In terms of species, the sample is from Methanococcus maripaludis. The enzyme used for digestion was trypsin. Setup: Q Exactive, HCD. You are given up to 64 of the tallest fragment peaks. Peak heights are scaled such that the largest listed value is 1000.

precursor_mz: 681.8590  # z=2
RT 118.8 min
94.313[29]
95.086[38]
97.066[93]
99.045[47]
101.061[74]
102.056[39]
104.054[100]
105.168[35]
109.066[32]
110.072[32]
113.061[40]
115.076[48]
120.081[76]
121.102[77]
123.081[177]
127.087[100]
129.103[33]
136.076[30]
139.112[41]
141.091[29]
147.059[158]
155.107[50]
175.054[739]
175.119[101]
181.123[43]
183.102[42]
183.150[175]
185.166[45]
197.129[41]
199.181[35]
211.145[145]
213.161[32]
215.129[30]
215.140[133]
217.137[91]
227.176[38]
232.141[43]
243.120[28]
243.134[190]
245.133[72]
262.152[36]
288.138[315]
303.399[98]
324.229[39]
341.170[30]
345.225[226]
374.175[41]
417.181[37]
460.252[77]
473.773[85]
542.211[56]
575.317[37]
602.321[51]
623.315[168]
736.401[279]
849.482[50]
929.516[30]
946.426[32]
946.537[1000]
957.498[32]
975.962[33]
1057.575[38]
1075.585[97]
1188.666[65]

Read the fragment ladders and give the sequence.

Precursor neutral mass is 1361.703 Da (m/z 681.8590, charge state 2+).

Take water plus a proton (19.018) as the start and read the y series from the C-terminus:
y1 175.119: +156.101 = R
y2 232.141: +57.022 = G
y3 345.225: +113.084 = L/I
y4 460.252: +115.027 = D
y5 623.315: +163.063 = Y
y6 736.401: +113.086 = L/I
y7 849.482: +113.081 = L/I
y8 946.537: +97.055 = P
y9 1075.585: +129.048 = E
y10 1188.666: +113.081 = L/I
From: last y ion; to: whole peptide (MH+); difference: 174.04 = tentatively S + S

b ladder, starting at 1.007 for a proton, read from the N-terminus:
b(n) 175.054: +174.047 = tentatively S + S
b(n) 288.138: +113.084 = L/I
b(n) 417.181: +129.043 = E

Reading, N- to C-terminus: <174.047>LEPLLYDLGR (unresolved stretches are given as masses). L is written for L/I.

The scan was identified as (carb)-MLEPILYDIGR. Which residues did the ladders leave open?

The gap of 174.047 is (carb)-M, calculated 174.046.
The whole peptide comes to 1361.701 Da, against 1361.703 measured.

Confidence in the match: 0.90
Identified fragments:
  102.056 immonium E
  104.054 immonium M
  136.076 immonium Y
  147.059 a1
  175.054 b1
  175.119 y1
  183.150 int PI-CO
  199.181 int IL-CO
  211.145 int PI
  215.140 int LE-CO
  227.176 int IL
  232.141 y2
  243.134 int LE
  288.138 b2
  324.229 int PIL
  345.225 y3
  417.181 b3
  460.252 y4
  473.773 y8++
  602.321 int PILYD
  623.315 y5
  736.401 y6
  849.482 y7
  929.516 y8-NH3
  946.537 y8
  1057.575 y9-H2O
  1075.585 y9
  1188.666 y10